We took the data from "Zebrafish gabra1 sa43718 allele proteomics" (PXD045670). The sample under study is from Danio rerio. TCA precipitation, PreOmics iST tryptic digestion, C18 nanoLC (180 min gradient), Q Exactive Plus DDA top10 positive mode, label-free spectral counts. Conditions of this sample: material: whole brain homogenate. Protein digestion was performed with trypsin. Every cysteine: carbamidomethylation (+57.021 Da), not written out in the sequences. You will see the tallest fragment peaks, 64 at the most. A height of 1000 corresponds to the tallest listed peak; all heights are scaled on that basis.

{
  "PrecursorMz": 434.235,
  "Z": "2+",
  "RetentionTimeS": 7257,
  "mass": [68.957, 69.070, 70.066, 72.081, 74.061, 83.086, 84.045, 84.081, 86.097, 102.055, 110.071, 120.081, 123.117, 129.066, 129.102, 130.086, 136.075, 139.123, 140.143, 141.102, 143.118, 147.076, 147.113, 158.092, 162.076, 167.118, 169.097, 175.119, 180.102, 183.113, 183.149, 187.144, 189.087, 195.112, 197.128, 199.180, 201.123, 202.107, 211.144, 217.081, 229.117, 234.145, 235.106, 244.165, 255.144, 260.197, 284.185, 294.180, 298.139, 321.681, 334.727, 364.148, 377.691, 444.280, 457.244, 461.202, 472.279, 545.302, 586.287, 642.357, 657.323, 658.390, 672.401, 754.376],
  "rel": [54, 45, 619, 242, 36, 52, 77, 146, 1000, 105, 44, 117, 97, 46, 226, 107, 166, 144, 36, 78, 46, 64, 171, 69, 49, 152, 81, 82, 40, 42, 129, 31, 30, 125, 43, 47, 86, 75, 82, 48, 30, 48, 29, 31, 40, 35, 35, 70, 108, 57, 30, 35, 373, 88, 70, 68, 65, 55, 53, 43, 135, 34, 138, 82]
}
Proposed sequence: IPAEYFK
Chance of being right: 99%
Mods: none; Chemical formula: C43H62N8O11; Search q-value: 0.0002; From protein: Keratocan (kera, Q5RI43); Residues: 227-233; Measured neutral mass: 866.455 Da; Stretches of unproven order: none
Labelled peaks: 70.066 = immonium P; 84.045 = immonium E-H2O; 84.081 = immonium K-NH3; 86.097 = immonium L/I; 102.055 = immonium E; 120.081 = immonium F; 129.102 = y1-H2O; 130.086 = y1-NH3; 136.075 = immonium Y; 141.102 = int PA-CO; 147.113 = y1; 169.097 = int PA; 183.149 = a2; 211.144 = b2; 294.180 = y2; 298.139 = int PAE; 364.148 = int AEY; 377.691 = y6++; 457.244 = y3; 461.202 = int PAEY; 586.287 = y4; 657.323 = y5; 754.376 = y6